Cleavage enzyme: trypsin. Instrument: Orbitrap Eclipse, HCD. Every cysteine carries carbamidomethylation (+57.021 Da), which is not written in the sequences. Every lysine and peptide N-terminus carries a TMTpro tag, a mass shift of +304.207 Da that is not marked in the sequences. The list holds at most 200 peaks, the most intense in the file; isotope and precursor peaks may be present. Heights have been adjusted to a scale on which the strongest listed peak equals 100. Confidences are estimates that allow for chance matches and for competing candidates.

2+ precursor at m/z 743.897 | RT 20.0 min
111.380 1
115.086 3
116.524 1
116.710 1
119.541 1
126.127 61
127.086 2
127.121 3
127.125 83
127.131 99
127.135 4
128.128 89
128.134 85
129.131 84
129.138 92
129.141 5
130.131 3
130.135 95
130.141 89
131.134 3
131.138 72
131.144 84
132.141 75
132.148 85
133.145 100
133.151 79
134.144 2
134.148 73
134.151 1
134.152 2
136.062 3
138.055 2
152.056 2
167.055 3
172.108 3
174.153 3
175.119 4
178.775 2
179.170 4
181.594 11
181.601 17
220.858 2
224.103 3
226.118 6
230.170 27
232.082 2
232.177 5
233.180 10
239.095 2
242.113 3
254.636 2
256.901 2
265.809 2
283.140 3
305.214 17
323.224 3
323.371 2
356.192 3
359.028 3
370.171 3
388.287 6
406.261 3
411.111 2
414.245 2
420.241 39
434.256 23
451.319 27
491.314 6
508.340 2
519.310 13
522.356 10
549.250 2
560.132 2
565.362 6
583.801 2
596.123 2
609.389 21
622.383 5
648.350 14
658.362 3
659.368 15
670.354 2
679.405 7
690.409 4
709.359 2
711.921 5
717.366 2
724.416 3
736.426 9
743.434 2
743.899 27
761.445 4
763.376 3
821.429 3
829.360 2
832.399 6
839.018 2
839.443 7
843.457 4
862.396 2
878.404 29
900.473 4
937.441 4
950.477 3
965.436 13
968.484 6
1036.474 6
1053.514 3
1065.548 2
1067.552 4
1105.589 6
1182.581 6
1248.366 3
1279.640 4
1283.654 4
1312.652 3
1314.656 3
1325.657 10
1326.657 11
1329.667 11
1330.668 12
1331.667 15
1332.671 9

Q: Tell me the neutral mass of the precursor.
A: From (m/z − 1.00728) × 2 we get 1485.779 Da.

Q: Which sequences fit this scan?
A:
1. DVES[Formyl]DSAK: highly likely

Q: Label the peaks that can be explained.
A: 133.145 = reporter | 127.131 = reporter | 130.135 = reporter | 129.138 = reporter | 128.128 = reporter | 130.141 = reporter | 128.134 = reporter | 132.148 = reporter | 129.131 = reporter | 131.144 = reporter | 127.125 = reporter | 133.151 = reporter | 132.141 = reporter | 134.148 = reporter | 131.138 = reporter | 126.127 = reporter | 420.241 = b1 | 878.404 = b5 | 743.899 = p^2+ | 451.319 = y1 | 609.389 = y3 | 305.214 = intact tag | 648.350 = b3 | 519.310 = b2 | 965.436 = b6 | 522.356 = y2 | 839.443 = y5 | 1036.474 = b7 | 968.484 = y6 | 491.314 = a2 | 129.141 = reporter | 1067.552 = y7 | 937.441 = a6 | 127.135 = reporter | 821.429 = y5-18 | 131.134 = reporter | 950.477 = y6-18 | 763.376 = b4 | 127.121 = reporter | 130.131 = reporter | 724.416 = y4 | 134.144 = reporter | 134.152 = reporter | 134.151 = reporter